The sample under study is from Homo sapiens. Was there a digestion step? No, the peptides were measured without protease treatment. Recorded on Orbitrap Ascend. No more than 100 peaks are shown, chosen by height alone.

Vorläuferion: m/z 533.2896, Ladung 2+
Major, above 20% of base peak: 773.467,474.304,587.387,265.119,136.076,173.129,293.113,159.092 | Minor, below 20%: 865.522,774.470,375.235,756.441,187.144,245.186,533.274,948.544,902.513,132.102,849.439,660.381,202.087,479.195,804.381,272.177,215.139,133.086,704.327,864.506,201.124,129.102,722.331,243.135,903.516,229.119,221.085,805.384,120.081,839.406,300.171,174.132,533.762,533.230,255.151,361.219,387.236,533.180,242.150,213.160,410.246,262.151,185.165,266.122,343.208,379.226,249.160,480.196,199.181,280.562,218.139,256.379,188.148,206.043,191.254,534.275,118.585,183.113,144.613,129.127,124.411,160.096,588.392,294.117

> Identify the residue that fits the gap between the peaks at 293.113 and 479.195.
They sit 186.082 apart, and that matches tryptophan (W) (residue mass 186.079).

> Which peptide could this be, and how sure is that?
YEWLVSRI [high]

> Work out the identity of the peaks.
y6 773.467
y4 474.304
y5 587.387
a2 265.119
imm. Y 136.076
b2 293.113
imm. W 159.092
y6 M+1 774.470
y3 375.235
y6-NH3 756.441
y7 902.513
y1 132.102
b3 479.195
internal WL-CO 272.177
y7 M+1 903.516
internal WL 300.171
y6^2 387.236
internal LV 213.160
internal LV-CO 185.165
a2 M+1 266.122
internal VSR 343.208
b3 M+1 480.196
imm. W M+1 160.096
y5 M+1 588.392
b2 M+1 294.117